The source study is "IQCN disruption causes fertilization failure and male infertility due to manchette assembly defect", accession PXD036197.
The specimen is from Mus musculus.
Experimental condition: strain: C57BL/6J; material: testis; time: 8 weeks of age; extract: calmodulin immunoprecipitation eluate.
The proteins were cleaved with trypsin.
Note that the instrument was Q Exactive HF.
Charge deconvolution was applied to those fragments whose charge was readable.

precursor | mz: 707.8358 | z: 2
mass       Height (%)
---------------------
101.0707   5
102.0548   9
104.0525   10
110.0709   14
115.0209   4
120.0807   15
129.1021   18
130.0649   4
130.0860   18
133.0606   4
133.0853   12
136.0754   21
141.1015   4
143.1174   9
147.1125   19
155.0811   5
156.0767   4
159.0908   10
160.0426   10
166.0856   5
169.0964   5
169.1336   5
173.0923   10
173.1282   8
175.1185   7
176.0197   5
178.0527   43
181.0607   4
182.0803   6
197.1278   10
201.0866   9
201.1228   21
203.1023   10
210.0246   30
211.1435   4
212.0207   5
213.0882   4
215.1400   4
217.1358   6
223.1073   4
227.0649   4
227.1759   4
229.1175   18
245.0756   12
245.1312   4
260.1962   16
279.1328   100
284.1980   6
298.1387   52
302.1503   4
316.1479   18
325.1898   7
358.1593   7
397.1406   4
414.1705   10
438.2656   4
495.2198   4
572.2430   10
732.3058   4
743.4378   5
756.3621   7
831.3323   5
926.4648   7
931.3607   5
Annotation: 110.0709 is H immonium; 245.0756 is b2+; 414.1705 is y4+; 572.2430 is y6+; 104.0525 is M immonium; 102.0548 is a1+; 926.4648 is y10+; 358.1593 is b3+; 756.3621 is y8+; 397.1406 is y4-NH3+; 227.0649 is b2-H2O+; 133.0606 is y1+
Top candidate: EDLMGLAIGTHGSN
Confidence in the match: likely
Competing matches: none
Neutral mass: 1413.657 Da